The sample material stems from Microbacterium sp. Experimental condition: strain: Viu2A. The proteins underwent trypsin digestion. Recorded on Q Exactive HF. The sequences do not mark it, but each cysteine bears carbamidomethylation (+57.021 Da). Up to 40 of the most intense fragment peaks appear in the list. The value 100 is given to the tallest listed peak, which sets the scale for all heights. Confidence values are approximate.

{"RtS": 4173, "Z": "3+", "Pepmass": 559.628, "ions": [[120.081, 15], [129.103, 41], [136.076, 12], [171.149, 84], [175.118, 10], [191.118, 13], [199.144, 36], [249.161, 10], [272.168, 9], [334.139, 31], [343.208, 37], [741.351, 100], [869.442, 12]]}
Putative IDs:
- VVAFDYLKPGEDAPR: 90%
Chemical formula: C77H117N19O23 | Calculated mass: 1675.8570 Da | Explained intensity: 84% | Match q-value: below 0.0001
Explained peaks:
- 120.081: imm(F)
- 136.076: imm(Y)
- 171.149: a2
- 175.118: y1
- 199.144: b2
- 272.168: y2
- 334.139: internal-AFD
- 343.208: y3
- 741.351: y7
- 869.442: y8